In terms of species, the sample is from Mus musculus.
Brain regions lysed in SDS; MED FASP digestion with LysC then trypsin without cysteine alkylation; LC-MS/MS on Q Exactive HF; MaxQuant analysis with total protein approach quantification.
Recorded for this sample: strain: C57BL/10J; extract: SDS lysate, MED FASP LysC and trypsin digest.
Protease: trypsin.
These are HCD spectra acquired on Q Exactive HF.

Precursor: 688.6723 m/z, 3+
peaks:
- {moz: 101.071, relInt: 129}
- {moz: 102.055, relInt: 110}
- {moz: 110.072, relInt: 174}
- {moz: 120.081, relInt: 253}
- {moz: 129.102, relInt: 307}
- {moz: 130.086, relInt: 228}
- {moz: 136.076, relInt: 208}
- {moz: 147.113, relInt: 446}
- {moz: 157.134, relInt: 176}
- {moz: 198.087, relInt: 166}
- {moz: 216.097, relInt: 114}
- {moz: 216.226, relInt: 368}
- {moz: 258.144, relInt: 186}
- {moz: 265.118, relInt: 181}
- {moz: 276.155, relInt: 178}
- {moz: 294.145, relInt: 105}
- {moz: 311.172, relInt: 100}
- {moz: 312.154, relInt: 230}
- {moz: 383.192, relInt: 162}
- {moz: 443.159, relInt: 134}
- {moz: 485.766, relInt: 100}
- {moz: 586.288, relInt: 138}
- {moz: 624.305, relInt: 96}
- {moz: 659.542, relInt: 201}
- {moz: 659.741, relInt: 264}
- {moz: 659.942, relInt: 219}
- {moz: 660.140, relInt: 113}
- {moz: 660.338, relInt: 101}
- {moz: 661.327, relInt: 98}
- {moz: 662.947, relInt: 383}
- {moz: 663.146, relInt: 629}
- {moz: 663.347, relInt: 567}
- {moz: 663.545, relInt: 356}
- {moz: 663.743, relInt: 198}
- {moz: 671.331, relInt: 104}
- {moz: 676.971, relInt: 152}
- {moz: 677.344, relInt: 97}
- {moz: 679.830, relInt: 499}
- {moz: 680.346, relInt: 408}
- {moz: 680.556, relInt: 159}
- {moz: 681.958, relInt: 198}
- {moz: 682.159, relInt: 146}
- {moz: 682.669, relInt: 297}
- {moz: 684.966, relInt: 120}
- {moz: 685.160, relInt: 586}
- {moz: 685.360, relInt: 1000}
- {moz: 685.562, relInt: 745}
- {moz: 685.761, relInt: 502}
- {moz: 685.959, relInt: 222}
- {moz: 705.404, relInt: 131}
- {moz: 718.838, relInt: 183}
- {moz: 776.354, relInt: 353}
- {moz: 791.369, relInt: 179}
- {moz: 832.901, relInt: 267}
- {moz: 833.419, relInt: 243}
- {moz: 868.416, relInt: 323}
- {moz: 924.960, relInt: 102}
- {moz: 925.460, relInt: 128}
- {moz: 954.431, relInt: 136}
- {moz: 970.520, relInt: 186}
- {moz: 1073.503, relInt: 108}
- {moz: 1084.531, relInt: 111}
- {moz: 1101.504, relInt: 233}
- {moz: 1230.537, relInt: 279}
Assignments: y1 147.11, y6 705.40, y8 970.52, y8^2 485.77, y11^2 661.33, y12^2 718.84, y13^2 776.35, y14^2 832.90, y15^2 868.42, y16^2 924.96, b2 216.10, y1-18 129.10, y1-17 130.09, b2-18 198.09, b3-18 311.17, b3-17 312.15, b4-17 383.19, a1 101.07, precursor-18^3 682.67, immonium H 110.07, immonium F 120.08, y16^2+i 925.46
Rank 1: QSIAIDDCTFHQCVRLSK [0.99]
Modified residues: none; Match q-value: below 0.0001; From protein: AP-2 complex subunit mu (Ap2m1, P84091); Protein positions: 239-256; Species: Mus musculus